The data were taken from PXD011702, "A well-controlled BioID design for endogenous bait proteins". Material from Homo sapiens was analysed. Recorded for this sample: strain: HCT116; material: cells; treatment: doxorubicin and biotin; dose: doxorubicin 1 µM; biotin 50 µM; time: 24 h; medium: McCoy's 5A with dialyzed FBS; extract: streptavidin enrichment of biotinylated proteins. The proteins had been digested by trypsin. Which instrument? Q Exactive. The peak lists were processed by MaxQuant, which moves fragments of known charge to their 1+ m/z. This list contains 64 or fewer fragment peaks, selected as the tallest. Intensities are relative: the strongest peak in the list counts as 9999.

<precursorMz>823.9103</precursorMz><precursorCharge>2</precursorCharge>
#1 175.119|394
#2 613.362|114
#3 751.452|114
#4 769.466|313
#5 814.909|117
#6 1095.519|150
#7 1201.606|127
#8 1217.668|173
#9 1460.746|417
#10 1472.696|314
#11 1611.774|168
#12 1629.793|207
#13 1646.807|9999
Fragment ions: 175.119 = y1, 613.362 = y5, 751.452 = y6-H2O, 769.466 = y6, 814.909 = p-H2O^2+, 1217.668 = y10, 1460.746 = y13, 1472.696 = b14, 1646.807 = p
Assignment: GEGGEFSVDRPIIDR
Assignment confidence: highly likely, 90%
Other contenders: none
Modified residues: none; Monoisotopic mass: 1645.8060 Da; Precursor mass error: +0.0 ppm; Bond coverage: 5 of 14; From protein: SERPINE1 mRNA-binding protein 1 (SERBP1, Q8NC51); Location: 146-160; Organism: Homo sapiens; Measured neutral mass: 1645.806 Da